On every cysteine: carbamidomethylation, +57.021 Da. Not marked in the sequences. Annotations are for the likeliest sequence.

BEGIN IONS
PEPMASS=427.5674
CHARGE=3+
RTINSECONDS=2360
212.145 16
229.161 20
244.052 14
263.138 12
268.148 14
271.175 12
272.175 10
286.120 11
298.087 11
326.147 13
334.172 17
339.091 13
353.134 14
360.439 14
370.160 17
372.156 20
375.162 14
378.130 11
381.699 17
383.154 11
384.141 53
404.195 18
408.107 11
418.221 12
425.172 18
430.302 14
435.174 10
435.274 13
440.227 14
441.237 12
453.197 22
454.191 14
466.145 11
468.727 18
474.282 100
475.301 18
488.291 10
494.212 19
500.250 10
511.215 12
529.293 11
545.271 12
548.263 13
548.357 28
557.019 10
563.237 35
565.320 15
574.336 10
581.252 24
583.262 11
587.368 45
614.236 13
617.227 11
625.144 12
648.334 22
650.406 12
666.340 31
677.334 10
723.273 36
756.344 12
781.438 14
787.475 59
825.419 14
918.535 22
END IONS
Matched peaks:
y3: 474.282
y4: 587.368
y6: 787.475
y7: 918.535
b5: 494.212
b6: 581.252
y2-NH3: 271.175
b6-H2O: 563.237
Candidates:
#1 GAPHMSILWLR	confident
Elemental formula: C59H93N17O13S; Monoisotopic mass: 1279.6859 Da; Precursor error: -4.3 ppm; Matched intensity: 27%; Taxon: Caulobacter vibrioides; Measured neutral mass: 1279.680 Da

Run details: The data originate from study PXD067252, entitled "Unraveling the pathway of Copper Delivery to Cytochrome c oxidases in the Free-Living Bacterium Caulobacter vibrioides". Source organism: Caulobacter vibrioides NA1000. Recorded for this sample: strain: NA1000; material: whole cells. Digestion protease: trypsin. The mass spectrometer used for acquisition was timsTOF Pro.